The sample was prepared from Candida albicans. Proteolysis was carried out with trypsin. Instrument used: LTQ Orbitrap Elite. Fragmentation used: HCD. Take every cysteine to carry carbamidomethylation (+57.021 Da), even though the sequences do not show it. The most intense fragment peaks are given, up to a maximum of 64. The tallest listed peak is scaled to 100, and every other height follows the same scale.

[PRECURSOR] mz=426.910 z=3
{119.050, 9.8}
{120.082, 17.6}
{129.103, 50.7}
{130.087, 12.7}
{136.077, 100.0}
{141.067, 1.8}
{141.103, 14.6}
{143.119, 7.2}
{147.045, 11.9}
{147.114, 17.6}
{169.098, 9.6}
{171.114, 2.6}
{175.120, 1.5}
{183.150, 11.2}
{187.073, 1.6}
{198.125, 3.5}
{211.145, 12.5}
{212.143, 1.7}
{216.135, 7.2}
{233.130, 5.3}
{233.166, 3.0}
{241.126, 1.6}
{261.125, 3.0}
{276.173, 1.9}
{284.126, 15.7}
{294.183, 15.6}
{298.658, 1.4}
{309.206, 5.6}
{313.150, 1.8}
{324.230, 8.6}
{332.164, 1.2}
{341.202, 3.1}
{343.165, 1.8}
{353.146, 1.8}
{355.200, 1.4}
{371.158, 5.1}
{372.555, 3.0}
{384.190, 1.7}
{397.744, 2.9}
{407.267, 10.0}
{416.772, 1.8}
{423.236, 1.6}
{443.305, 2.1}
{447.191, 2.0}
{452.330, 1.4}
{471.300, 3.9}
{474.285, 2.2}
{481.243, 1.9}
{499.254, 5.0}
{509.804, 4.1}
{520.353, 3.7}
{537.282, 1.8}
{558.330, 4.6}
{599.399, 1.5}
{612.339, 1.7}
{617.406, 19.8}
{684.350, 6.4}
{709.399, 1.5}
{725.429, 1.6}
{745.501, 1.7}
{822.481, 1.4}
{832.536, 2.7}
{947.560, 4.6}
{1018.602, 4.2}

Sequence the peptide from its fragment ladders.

The precursor is at m/z 426.910, its charge is 3+, and its neutral mass is 1277.708 Da.

y series, reading in from the C-terminus, initial value water plus a proton (19.018):
y1 147.114: +128.096 = K
y2 294.183: +147.069 = F
y3 407.267: +113.084 = L/I
y4 520.353: +113.086 = L/I
y5 617.406: +97.053 = P
y6 745.501: +128.095 = K
y7 832.536: +87.035 = S
y8 947.560: +115.024 = D
y9 1018.602: +71.042 = A
Difference between MH+ and the last y ion: 260.11 = possibly L/I + M(+15.99), or P + Y

b series from the N-terminal end, starting value H+ (1.007):
b2 261.125: +260.118 = possibly L/I + M(+15.99), or P + Y
b3 332.164: +71.039 = A
b4 447.191: +115.027 = D

That gives <gap 260.118>ADSKPLLFK; these steps do not settle the rest. Any L could be I.

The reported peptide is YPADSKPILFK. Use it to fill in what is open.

260.118 = YP (calculated 260.116)
The whole peptide comes to 1277.702 Da, against 1277.708 measured.

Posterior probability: 99%
Annotated peaks:
imm. F	120.082
y1-H2O	129.103
y1-NH3	130.087
imm. Y	136.077
int PA-CO	141.103
y1	147.114
int PA	169.098
int PI-CO	183.150
int AD	187.073
int SK-H2O	198.125
int PI	211.145
int SK	216.135
a2	233.130
b2	261.125
y2-H2O	276.173
int PAD	284.126
y2	294.183
y5^2	309.206
int PIL	324.230
b3	332.164
int PADS	371.158
y10^3	372.555
y3	407.267
y7^2	416.772
b4	447.191
int PILF	471.300
y8^2	474.285
int PADSK	499.254
y9^2	509.804
y4	520.353
y10^2	558.330
y5	617.406
y6	745.501
y7	832.536
y8	947.560
y9	1018.602